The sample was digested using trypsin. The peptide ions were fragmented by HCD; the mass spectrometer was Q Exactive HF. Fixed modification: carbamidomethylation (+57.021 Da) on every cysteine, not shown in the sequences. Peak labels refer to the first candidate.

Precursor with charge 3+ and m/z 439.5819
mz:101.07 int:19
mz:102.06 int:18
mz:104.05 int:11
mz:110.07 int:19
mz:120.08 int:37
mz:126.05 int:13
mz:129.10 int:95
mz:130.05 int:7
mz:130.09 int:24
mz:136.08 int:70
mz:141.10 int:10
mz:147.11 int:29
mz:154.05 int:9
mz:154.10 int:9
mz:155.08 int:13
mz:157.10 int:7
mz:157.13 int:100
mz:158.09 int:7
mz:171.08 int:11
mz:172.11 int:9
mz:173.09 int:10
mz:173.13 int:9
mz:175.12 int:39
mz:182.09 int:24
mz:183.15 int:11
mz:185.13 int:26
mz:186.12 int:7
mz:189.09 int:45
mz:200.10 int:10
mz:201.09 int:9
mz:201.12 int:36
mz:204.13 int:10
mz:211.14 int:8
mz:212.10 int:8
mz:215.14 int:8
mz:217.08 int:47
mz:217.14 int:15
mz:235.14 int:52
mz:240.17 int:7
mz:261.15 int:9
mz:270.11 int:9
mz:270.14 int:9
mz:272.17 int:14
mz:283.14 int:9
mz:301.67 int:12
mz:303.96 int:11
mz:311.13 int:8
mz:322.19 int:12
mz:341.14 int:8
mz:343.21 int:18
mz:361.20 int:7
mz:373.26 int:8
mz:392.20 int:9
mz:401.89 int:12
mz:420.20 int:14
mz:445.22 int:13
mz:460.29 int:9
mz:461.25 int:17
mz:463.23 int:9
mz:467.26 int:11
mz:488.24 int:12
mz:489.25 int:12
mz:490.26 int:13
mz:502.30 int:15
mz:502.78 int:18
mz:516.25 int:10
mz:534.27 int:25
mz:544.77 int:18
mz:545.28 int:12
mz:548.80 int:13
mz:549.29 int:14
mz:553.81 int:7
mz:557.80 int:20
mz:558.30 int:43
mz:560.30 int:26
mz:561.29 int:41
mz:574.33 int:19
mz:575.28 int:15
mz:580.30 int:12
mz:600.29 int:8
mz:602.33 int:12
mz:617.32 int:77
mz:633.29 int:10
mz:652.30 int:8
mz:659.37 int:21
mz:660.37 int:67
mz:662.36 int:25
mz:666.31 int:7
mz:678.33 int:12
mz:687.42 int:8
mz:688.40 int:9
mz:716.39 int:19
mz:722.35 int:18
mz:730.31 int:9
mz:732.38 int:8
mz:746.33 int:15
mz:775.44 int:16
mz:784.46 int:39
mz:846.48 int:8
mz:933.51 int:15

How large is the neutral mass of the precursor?
It is 1315.724 Da, since (m/z − 1.00728) × 3 gives that value.

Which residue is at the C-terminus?
Lysine, written K.

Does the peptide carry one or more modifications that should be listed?
Yes. Modification(s): oxidation on W10.

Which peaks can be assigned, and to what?
147.11 = y1 | 204.13 = y2 | 261.15 = y3 | 463.23 = y4 | 534.27 = y5 | 662.36 = y6 | 775.44 = y7 | 846.48 = y8 | 933.51 = y9 | 467.26 = y9++ | 502.78 = y10++ | 185.13 = b2 | 129.10 = y1-H2O | 130.09 = y1-NH3 | 186.12 = y2-H2O | 445.22 = y4-H2O | 557.80 = y11-H2O++ | 558.30 = y11-NH3++ | 548.80 = b11-NH3++ | 157.13 = a2 | 101.07 = Imm-Q | 549.29 = b11-NH3++ iso1

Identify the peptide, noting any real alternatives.
ALQASALKAW(ox)GGK, probability 0.90